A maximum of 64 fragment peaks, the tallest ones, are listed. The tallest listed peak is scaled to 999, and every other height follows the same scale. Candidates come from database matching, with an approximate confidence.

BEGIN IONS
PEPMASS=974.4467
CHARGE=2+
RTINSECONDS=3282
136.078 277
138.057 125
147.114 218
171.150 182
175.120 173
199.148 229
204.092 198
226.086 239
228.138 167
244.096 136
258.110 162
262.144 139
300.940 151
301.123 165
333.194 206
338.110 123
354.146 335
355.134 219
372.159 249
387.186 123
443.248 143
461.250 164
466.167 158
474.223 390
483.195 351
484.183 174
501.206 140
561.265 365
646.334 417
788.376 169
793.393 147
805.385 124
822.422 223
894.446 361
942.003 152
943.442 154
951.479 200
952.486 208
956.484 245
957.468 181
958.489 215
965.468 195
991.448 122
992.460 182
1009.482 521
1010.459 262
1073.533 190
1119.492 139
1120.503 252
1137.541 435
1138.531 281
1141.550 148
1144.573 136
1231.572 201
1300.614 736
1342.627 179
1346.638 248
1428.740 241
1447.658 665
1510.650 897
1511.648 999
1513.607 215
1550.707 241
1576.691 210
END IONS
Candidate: ENQEFYQDTFGQQWK
Estimated confidence: confident
Elemental formula: C88H118N22O29; Monoisotopic mass: 1946.8435 Da; Mass error: +18.1 ppm; Matched intensity: 39%; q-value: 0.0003; Protein's organism: Homo sapiens; Precursor neutral mass: 1946.879 Da
Interpreted peaks:
m/z 147.114: y1
m/z 333.194: y2
m/z 461.250: y3
m/z 646.334: y5
m/z 793.393: y6
m/z 894.446: y7
m/z 1009.482: y8
m/z 1137.541: y9
m/z 1300.614: y10
m/z 1447.658: y11
m/z 1576.691: y12
m/z 244.096: b2
m/z 372.159: b3
m/z 501.206: b4
m/z 991.448: y8-H2O
m/z 992.460: y8-NH3
m/z 1120.503: y9-NH3
m/z 226.086: b2-H2O
m/z 354.146: b3-H2O
m/z 483.195: b4-H2O
m/z 136.078: immonium Y

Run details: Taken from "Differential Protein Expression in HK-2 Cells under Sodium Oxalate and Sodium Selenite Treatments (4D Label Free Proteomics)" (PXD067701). The sample is from Homo sapiens. Recorded for this sample: strain: HK-2; material: cells; treatment: sodium oxalate. Digest: trypsin. MS/MS on Q Exactive, fragmentation by HCD.